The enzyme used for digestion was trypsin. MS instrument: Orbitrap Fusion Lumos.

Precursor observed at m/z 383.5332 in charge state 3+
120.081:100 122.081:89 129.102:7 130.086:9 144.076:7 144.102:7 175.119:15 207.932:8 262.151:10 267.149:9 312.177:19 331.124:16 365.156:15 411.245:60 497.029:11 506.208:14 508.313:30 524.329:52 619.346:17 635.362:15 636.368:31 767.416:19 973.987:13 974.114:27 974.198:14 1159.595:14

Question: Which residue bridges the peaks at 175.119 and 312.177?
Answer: Spacing 137.058 -> histidine (H), residue mass 137.059.

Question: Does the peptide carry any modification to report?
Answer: No, there is none to report.

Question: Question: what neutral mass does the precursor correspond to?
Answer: Using (m/z − 1.00728) × 3, the mass is 1147.578 Da.

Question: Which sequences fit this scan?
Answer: FFSDQIVHR (confidence 99%)

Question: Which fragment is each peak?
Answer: 120.081 F immonium | 175.119 y(1) | 267.149 a(2) | 312.177 y(2) | 331.124 internal SDQ | 411.245 y(3) | 524.329 y(4) | 635.362 y(5)-NH3 | 767.416 y(6)

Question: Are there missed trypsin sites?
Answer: There are none.

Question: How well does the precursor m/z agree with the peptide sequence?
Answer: The calculated m/z comes out at 383.5331, for an error of +0.3 ppm.